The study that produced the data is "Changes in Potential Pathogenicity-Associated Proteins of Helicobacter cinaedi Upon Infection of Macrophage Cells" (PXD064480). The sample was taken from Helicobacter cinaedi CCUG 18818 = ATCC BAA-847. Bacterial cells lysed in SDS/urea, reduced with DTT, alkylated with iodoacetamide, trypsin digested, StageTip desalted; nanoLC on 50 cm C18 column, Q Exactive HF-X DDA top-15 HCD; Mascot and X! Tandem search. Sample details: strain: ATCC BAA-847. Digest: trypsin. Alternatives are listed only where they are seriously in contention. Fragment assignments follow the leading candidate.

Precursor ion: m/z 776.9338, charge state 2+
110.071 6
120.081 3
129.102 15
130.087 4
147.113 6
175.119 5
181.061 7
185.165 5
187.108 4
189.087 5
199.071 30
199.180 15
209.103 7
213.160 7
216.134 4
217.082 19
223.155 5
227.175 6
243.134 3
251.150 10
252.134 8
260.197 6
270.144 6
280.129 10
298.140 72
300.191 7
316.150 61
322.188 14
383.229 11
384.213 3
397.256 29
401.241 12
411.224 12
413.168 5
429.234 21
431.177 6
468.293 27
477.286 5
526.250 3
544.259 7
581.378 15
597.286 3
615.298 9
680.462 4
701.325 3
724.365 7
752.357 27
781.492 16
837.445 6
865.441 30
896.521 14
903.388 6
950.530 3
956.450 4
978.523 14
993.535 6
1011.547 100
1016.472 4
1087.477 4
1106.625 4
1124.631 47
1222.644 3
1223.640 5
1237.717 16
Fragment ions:
147.11  y1 +K
260.20  y2 +I
397.26  y3 +H
468.29  y4 +A
581.38  y5 +I
781.49  y7 +TV
896.52  y8 +D
1011.55  y9 +N(deam)
1124.63  y10 +I
1237.72  y11 +L
217.08  b2 +ES
316.15  b3 +V
429.23  b4 +L
129.10  y1-H2O
130.09  y1-NH3
993.54  y9-H2O
1106.63  y10-H2O
199.07  b2-H2O
298.14  b3-H2O
411.22  b4-H2O
189.09  a2
401.24  a4
185.17  internal VL-CO
187.11  internal SV
199.18  internal LI-CO
209.10  internal AH
213.16  internal VL
223.16  internal HI-CO
227.18  internal LI
251.15  internal HI
300.19  internal SVL
322.19  internal IAH
431.18  internal N(deam)DTV
110.07  imm. H
First choice: ESVLIN(deam)DTVIAHIK - 99%
Modified residues: deamidation on N6; Molecular formula: C69H117N17O23; Backbone bonds with an ion: 11 of 13; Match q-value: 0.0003; Protein's organism: Helicobacter cinaedi; Residues the ladder does not order: E1-S2, T8-V9